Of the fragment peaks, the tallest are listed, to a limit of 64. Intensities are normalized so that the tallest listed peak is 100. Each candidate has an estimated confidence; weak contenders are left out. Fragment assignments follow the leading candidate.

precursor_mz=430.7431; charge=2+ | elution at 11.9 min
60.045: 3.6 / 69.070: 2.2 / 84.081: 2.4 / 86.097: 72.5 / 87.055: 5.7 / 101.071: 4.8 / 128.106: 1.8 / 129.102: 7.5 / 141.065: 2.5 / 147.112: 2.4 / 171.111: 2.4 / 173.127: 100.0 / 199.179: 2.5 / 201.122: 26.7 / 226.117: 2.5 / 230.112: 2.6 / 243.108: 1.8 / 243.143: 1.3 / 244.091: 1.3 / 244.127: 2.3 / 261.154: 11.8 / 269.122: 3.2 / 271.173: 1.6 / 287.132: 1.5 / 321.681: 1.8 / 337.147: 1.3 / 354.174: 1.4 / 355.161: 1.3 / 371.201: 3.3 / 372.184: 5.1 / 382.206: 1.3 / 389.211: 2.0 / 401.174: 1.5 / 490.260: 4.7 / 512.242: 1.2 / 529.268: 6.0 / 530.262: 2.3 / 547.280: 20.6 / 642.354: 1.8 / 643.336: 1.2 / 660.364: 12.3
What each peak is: 60.045 = a1 | 84.081 = imm K-NH3 | 86.097 = imm L/I | 87.055 = imm N | 101.071 = imm Q | 129.102 = y1-H2O | 147.112 = y1 | 171.111 = internal IG | 173.127 = a2 | 201.122 = b2 | 230.112 = internal TQ | 243.108 = internal QN | 243.143 = y2-H2O | 244.127 = y2-NH3 | 261.154 = y2 | 269.122 = internal GTQ-H2O | 287.132 = internal GTQ | 321.681 = y6-H2O²⁺ | 371.201 = y3-H2O | 372.184 = y3-NH3 | 389.211 = y3 | 401.174 = internal GTQN | 490.260 = y4 | 529.268 = y5-H2O | 547.280 = y5 | 642.354 = y6-H2O | 643.336 = y6-NH3 | 660.364 = y6
Best hit: SLIGTQNK, secure, 99%
Formula: C36H65N11O13
Calculated mass: 859.4763 Da
Matched intensity: 93%
Bonds covered: 6 of 7
Protein match: Pyruvate:ferredoxin oxidoreductase alpha subunit (porA, A0A0K2G8Q9)
Taxon: Nitrospira moscoviensis

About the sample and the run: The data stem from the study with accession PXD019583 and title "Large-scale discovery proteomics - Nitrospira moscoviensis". The sample was sourced from Nitrospira moscoviensis. Digestion protease: trypsin. Instrument | Q Exactive.